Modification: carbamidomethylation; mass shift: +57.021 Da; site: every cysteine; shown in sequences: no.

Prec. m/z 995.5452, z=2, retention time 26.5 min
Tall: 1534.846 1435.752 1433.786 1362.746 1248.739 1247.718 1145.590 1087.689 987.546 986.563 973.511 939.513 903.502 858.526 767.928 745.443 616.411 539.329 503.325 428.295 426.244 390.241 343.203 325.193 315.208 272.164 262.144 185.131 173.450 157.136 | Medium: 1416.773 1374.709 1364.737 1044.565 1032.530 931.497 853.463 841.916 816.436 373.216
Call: IATGLTADCTKLELLKDK (0.99)
Chemical formula: C86H152N22O29S
Intensity explained: 66%
Cleavages seen: 11 of 17
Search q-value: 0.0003
Precursor neutral mass: 1989.076 Da
Order not shown by the fragments: I1-A2, T3-G4, T10-E13, D17-K18
Fragment ions: [(157.136, "a2"), (185.131, "b2"), (262.144, "y2"), (272.164, "internal TGL"), (315.208, "a4"), (325.193, "b4-H2O"), (343.203, "b4"), (373.216, "y3-NH3"), (390.241, "y3"), (503.325, "y4"), (539.329, "b6-H2O"), (616.411, "y5"), (767.928, "y13(2+)"), (903.502, "y16(2+)"), (986.563, "precursor-H2O(2+)"), (1087.689, "y9"), (1247.718, "y10"), (1362.746, "y11"), (1374.709, "b13"), (1416.773, "y12-NH3"), (1433.786, "y12"), (1534.846, "y13")]

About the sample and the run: Origin (species): Fusobacterium nucleatum subsp. nucleatum ATCC 23726. Conditions of this sample: strain: ATCC 23726. Digestion: trypsin. Instrument: Orbitrap Fusion (fragmentation by HCD).